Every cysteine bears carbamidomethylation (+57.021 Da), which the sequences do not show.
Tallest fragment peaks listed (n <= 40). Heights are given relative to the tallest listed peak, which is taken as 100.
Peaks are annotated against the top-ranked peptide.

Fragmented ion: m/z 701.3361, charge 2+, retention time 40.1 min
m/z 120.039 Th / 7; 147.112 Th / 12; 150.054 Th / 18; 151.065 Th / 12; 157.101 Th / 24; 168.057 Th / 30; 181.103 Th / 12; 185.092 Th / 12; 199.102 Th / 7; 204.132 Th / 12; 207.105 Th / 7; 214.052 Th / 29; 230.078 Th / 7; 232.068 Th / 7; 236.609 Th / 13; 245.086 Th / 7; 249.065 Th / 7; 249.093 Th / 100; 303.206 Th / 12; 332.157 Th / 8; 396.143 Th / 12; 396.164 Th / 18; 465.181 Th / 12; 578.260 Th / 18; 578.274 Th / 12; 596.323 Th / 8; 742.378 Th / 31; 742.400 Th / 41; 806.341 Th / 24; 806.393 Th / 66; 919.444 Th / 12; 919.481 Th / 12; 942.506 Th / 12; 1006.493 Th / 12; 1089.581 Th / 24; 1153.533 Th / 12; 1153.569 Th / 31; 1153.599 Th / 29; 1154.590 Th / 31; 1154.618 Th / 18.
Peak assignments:
147.112: y(1)+
157.101: internal GV
185.092: b(2)-CH4SO+
249.093: b(2)+
303.206: y(3)+
332.157: b(3)-CH4SO+
396.164: b(3)+
465.181: b(4)-H2O+
578.260: b(5)-H2O+
578.274: y(5)+
742.400: y(7)-CH4SO+
806.341: b(7)-H2O+
806.393: y(7)+
919.481: y(8)+
942.506: y(9)-CH4SO+
1006.493: y(9)+
1089.581: y(10)-CH4SO+
1153.569: y(10)+
1154.590: y(10)+ 13C
Possible sequences:
1. TM(+15.99)FSLPMQM(+15.99)GVK	65%
2. TM(+15.99)FSLPM(+15.99)QMGVK	35%

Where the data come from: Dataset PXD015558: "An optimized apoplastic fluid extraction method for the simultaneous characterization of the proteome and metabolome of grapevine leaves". The sample was taken from Vitis vinifera. Conditions of this sample: material: leaf apoplastic fluid; extract: apoplastic proteins, methanol/ammonium acetate precipitated, in-gel trypsin digest. The digesting enzyme was trypsin. Acquired on TripleTOF 6600.